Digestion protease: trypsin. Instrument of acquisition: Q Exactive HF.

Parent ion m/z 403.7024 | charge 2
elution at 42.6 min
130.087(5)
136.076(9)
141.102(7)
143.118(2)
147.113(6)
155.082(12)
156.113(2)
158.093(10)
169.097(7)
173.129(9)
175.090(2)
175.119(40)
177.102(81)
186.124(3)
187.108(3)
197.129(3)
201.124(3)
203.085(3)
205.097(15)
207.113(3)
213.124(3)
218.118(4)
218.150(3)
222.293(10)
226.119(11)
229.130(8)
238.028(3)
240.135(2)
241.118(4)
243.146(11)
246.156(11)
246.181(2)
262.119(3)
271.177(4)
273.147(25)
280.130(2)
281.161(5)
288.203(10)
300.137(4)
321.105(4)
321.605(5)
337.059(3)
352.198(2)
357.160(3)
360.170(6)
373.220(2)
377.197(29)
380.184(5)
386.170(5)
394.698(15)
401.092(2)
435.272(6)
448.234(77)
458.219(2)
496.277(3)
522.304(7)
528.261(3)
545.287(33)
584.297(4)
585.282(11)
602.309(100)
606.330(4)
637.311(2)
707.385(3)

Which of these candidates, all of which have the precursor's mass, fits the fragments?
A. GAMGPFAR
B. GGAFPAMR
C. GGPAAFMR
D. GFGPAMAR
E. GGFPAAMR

Best fit: D
Ion types: b and y; matched: 2 for A, 2 for B, 1 for C, 9 for D and 6 for E.

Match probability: 99%
Identified fragments:
175.12  y1+
246.16  y2+
377.20  y3+
448.23  y4+
545.29  y5+
273.15  y5++
602.31  y6+
205.10  b2+
262.12  b3+
158.09  y1-NH3+
229.13  y2-NH3+
360.17  y3-NH3+
528.26  y5-NH3+
585.28  y6-NH3+
177.10  a2+
394.70  prec-H2O++
141.10  internal PA-CO
155.08  internal GP
169.10  internal PA
175.09  internal AM-CO
203.09  internal AM
226.12  internal GPA
300.14  internal PAM
357.16  internal GPAM